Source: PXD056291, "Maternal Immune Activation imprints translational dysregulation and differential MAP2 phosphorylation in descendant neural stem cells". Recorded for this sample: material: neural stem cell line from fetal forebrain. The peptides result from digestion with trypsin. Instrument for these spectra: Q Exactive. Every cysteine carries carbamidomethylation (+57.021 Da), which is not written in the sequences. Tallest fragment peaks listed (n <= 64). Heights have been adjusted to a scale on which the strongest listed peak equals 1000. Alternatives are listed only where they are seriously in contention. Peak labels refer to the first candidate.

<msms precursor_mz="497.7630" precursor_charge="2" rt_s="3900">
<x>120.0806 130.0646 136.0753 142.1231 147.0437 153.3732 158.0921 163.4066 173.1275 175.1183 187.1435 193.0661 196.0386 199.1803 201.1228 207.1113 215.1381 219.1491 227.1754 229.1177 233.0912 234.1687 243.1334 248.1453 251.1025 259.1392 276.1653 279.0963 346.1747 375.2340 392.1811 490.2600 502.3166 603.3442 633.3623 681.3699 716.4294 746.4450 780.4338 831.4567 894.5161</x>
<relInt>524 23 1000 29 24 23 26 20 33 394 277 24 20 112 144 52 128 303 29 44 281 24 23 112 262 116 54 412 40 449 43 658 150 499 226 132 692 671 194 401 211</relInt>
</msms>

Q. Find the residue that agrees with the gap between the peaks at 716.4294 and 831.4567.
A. The spacing comes out at 115.0273. That corresponds to aspartate (D), residue mass 115.0269.

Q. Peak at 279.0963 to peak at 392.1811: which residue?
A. The gap amounts to 113.0848; the matching residue is leucine or isoleucine (L/I) at residue mass 113.0841.

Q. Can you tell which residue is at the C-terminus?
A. Arginine (R).

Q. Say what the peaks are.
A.
- Y immonium, 136.0753
- y1-NH3, 158.0921
- internal-VT-CO, 173.1275
- y1, 175.1183
- internal-LL-CO, 199.1803
- internal-VT, 201.1228
- internal-LL, 227.1754
- internal-DL, 229.1177
- a2, 251.1025
- y2-NH3, 259.1392
- y2, 276.1653
- b2, 279.0963
- y3, 375.2340
- b3, 392.1811
- y4, 490.2600
- y5, 603.3442
- y6, 716.4294
- y7, 831.4567

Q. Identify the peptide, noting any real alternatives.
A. {"YDLLDVTR": "99%"}

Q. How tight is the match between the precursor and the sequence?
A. The theoretical value, m/z 497.7638, yields a relative error of -1.7 ppm.

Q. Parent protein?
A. Alpha-N-acetylglucosaminidase (Naglu, O88325), residues 556 to 563.

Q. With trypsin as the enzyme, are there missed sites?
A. No missed cleavages.